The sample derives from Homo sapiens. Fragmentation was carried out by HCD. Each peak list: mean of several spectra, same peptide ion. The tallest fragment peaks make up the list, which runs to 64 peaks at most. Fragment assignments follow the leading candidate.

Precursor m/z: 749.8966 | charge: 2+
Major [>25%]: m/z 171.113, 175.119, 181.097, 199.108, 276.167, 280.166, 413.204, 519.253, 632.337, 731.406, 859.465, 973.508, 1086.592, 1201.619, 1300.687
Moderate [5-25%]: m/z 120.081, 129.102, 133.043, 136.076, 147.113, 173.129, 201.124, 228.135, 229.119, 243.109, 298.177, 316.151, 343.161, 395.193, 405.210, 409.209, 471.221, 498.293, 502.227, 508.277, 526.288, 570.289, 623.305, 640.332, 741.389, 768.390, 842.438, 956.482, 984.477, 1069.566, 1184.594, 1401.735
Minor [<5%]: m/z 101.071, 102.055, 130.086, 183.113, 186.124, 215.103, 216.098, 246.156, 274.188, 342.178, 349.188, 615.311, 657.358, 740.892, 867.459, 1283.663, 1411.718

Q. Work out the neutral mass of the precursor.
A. The calculation (m/z − 1.00728) × 2 returns 1497.779 Da.

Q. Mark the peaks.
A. 175.119 y(1) +R; 276.167 y(2) +T; 405.210 y(3) +E; 519.253 y(4) +N; 632.337 y(5) +L; 731.406 y(6) +V; 859.465 y(7) +Q; 973.508 y(8) +N; 1086.592 y(9) +L; 1201.619 y(10) +D; 1300.687 y(11) +V; 1401.735 y(12) +T; 199.108 b(2) +PT; 298.177 b(3) +V; 413.204 b(4) +D; 526.288 b(5) +L; 640.332 b(6) +N; 768.390 b(7) +Q; 867.459 b(8) +V; 502.227 y(4)-17; 615.311 y(5)-17; 842.438 y(7)-17; 956.482 y(8)-17; 1069.566 y(9)-17; 1184.594 y(10)-17; 1283.663 y(11)-17; 181.097 b(2)-18; 280.166 b(3)-18; 395.193 b(4)-18; 508.277 b(5)-18; 623.305 b(6)-17; 171.113 a(2); 498.293 a(5); 740.892 prec-18(2+); 741.389 prec-17(2+); 173.129 int. TV-28; 183.113 int. TV-18; 201.124 int. TV; 215.103 int. VD; 228.135 int. LN; 229.119 int. DL; 243.109 int. NQ; 316.151 int. TVD; 342.178 int. NQV; 343.161 int. DLN; 471.221 int. DLNQ; 101.071 immonium Q; 102.055 immonium E

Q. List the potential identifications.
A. PTVDLNQVLNETR
P(correct): 99%
Could also be: none found

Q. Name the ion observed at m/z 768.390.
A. Peak m/z 768.390 -> b(7): the first 7 residues (PTVDLNQ), charge 1+.

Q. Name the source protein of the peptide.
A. Keratin, type I cuticular Ha4 (KRT34, O76011), residues 217 to 229 (other genes whose proteins hold it: 1).